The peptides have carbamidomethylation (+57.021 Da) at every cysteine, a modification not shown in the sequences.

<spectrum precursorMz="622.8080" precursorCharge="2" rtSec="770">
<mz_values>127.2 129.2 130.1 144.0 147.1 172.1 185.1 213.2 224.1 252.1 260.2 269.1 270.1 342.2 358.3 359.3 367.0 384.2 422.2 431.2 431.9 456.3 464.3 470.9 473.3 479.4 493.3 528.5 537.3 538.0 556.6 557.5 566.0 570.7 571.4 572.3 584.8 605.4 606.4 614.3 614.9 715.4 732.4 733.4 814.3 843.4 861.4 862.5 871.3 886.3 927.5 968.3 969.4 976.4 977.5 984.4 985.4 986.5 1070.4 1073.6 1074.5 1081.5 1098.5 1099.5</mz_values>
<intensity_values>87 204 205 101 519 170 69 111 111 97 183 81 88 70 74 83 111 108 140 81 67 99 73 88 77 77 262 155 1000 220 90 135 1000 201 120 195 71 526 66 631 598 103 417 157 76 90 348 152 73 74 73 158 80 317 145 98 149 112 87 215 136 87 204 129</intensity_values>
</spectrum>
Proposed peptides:
#1 NGPDECGRVIK (0.99)
Theoretical neutral mass: 1243.5979 Da; Peptide ends: one end was not made by the enzyme; Order taken from the database: G7-R8
Fragment matches: 147.1 y1 | 260.2 y2 | 359.3 y3 | 572.3 y5 | 732.4 y6 | 861.4 y7 | 431.2 y7^2 | 976.4 y8 | 1073.6 y9 | 537.3 y9^2 | 566.0 y10^2 | 172.1 b2 | 269.1 b3 | 384.2 b4 | 886.3 b8 | 985.4 b9 | 493.3 b9^2 | 1098.5 b10 | 129.2 y1-18 | 130.1 y1-17 | 342.2 y3-17 | 715.4 y6-17 | 843.4 y7-18 | 252.1 b3-17 | 968.3 b9-17 | 1081.5 b10-17 | 144.0 a2 | 367.0 b4-17 or y6^2 | 614.3 p-18^2 | 733.4 y6+i | 862.5 y7+i | 969.4 b9-17+i | 977.5 y8+i | 986.5 b9+i | 1074.5 y9+i | 1099.5 b10+i

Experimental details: The sample was taken from Sus scrofa domesticus. Conditions of this sample: strain: Duroc; material: seminal plasma extracellular vesicles; method: nano-LC C18, Orbitrap Fusion Lumos, positive mode, data-dependent acquisition. Cleavage enzyme: trypsin. The data were collected using HCD fragmentation. Fragments were measured at unit resolution, so match them within 0.5 m/z.